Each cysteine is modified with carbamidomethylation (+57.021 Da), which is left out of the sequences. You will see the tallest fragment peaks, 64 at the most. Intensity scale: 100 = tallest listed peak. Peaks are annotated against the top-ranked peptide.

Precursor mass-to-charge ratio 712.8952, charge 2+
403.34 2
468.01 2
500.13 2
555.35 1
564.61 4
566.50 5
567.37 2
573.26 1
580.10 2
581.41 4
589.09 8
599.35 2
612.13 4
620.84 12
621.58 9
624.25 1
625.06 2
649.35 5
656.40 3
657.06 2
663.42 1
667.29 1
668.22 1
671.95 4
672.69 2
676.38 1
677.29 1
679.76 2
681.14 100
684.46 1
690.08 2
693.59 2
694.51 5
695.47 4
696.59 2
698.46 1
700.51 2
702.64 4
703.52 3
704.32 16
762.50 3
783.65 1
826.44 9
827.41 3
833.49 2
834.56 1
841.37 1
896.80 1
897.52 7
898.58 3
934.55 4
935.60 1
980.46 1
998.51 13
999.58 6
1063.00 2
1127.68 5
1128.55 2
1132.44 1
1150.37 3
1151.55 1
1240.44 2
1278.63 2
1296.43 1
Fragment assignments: 998.51: y_9, 620.84: y_11++, 826.44: y_7, 897.52: y_8, 999.58: y_9 13C, 1127.68: y_10, 694.51: b_7-H2O, 566.50: y_5, 564.61: y_10++, 581.41: b_6-H2O, 656.40: y_12++, 827.41: y_7 13C, 898.58: y_8 13C, 1128.55: y_10 13C, 403.34: y_4, 599.35: b_6, 567.37: y_5 13C
Peptide: LALETALM(ox)YGAKK
Confidence: 0.99
Modifications: oxidation on M8
Chemical formula: C64H109N15O19S
Bond coverage: 8 of 12
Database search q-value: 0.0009
Source protein: Coagulation factor XIII A chain (F13a1, Q8BH61)
Species: Mus musculus
Neutral mass: 1423.776 Da
Order not fixed by the main ion series: L7-M8, G10-K13

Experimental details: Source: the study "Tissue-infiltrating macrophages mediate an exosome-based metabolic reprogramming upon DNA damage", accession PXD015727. The sample analysed here came from Mus musculus. The sample: run type: fraction series; material: bone marrow-derived macrophage conditioned medium; medium: serum-free medium; time: 24 hours culture; extract: SDS-PAGE gel slices, in-gel trypsin digest. The proteins underwent trypsin digestion. Spectra were acquired on LTQ Orbitrap. Fragment masses are of low resolution, good to about 0.5 m/z.